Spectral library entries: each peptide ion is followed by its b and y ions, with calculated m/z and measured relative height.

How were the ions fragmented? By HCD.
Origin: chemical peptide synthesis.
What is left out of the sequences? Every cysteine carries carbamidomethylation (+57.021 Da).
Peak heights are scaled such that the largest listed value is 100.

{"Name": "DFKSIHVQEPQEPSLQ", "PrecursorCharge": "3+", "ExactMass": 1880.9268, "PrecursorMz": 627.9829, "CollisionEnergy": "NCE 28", "x": [147.076, 260.160, 263.103, 347.193, 391.198, 444.245, 478.253, 542.775, 591.301, 591.314, 646.318, 655.330, 719.852, 728.373, 746.376, 768.378, 798.399, 810.423, 811.894, 827.441, 868.436, 955.500, 1084.542, 1309.654, 1438.696], "ab": [100, 28, 2, 2, 1, 32, 1, 7, 9, 9, 3, 25, 68, 6, 3, 6, 3, 1, 23, 9, 12, 6, 19, 3, 4], "ann": ["y1", "y2", "b2", "y3", "b3", "y4", "b8^2+", "b9^2+", "b10^2+", "b5", "y11^2+", "b11^2+", "b12^2+", "b6", "y13^2+", "b13^2+", "y7", "y14^2+", "b14^2+", "b7", "b15^2+", "b8", "b9", "b11", "b12"]}

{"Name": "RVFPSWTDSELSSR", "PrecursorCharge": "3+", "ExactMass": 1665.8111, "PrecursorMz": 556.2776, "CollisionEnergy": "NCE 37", "x": [175.119, 231.637, 250.653, 256.177, 262.151, 349.183, 387.208, 403.245, 437.732, 462.267, 500.298, 587.330, 591.310, 678.342, 773.409, 793.369, 874.457, 894.416, 989.484, 1076.516, 1080.496, 1167.528, 1205.559], "ab": [29, 1, 2, 13, 18, 64, 1, 88, 1, 96, 3, 100, 39, 95, 34, 81, 4, 43, 15, 2, 4, 3, 5], "ann": ["y1", "y4^2+", "b4^2+", "b2", "y2", "y3", "b6^2+", "b3", "b7^2+", "y4", "b4", "b5", "y5", "y6", "b6", "y7", "b7", "y8", "b8", "b9", "y9", "y10", "b10"]}

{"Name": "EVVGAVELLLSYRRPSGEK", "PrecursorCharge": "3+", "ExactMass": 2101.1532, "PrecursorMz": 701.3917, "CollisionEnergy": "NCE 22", "x": [147.113, 229.118, 328.187, 456.245, 653.367, 709.909, 774.431, 823.965, 859.483, 887.994, 937.528, 978.531], "ab": [5, 24, 8, 3, 4, 5, 21, 43, 21, 91, 100, 3], "ann": ["y1", "b2", "b3", "b5", "y11^2+", "y12^2+", "y13^2+", "y14^2+", "y15^2+", "y16^2+", "y17^2+", "b18^2+"]}